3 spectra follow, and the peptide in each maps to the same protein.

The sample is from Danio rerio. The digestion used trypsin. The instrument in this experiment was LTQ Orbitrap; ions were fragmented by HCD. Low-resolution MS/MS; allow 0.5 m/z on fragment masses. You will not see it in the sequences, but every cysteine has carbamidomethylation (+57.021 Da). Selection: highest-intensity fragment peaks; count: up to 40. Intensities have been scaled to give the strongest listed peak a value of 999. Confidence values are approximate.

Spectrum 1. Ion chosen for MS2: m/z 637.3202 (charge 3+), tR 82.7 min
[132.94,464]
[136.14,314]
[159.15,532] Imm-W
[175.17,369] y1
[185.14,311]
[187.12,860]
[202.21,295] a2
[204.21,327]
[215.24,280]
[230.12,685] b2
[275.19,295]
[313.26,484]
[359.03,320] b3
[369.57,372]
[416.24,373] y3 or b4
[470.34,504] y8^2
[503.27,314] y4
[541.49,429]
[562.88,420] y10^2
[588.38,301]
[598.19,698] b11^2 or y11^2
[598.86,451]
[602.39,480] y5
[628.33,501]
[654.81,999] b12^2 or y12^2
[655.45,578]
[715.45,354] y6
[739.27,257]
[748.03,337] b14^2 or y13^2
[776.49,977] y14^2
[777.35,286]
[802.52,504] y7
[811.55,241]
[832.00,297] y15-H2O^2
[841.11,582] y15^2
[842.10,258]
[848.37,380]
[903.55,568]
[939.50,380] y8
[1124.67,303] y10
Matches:
1. NDEGWLAGQHSLVSQLR (99%)

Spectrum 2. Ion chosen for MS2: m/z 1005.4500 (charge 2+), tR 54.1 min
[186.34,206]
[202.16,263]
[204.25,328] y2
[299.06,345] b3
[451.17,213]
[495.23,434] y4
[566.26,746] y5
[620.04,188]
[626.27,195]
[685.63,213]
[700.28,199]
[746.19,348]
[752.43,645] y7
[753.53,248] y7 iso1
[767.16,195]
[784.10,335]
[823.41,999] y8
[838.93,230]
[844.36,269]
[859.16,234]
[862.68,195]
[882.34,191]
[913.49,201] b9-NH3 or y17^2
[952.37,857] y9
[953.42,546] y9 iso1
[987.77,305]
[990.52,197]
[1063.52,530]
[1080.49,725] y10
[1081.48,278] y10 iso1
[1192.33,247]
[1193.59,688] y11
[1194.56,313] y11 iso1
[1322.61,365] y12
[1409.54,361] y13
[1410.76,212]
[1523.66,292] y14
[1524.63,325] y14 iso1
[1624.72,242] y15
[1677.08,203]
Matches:
1. ALNSTNSELQEAGEACMGK (99%)

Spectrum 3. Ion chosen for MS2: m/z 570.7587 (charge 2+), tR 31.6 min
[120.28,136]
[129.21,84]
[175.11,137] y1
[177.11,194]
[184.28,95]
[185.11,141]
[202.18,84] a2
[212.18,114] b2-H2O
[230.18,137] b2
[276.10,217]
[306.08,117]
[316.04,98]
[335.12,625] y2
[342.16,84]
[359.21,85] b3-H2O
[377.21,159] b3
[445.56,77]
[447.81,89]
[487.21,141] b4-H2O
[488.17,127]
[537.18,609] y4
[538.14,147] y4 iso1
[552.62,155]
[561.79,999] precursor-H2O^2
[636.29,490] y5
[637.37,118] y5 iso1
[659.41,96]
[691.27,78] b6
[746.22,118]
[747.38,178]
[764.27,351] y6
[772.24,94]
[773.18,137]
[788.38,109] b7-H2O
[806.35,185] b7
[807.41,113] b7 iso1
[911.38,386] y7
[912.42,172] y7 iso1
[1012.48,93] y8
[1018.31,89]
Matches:
1. QTFQVSDCR (99%)

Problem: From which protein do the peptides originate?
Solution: Transformation/transcription domain-associated protein (trrap, A0A0R4ITC5).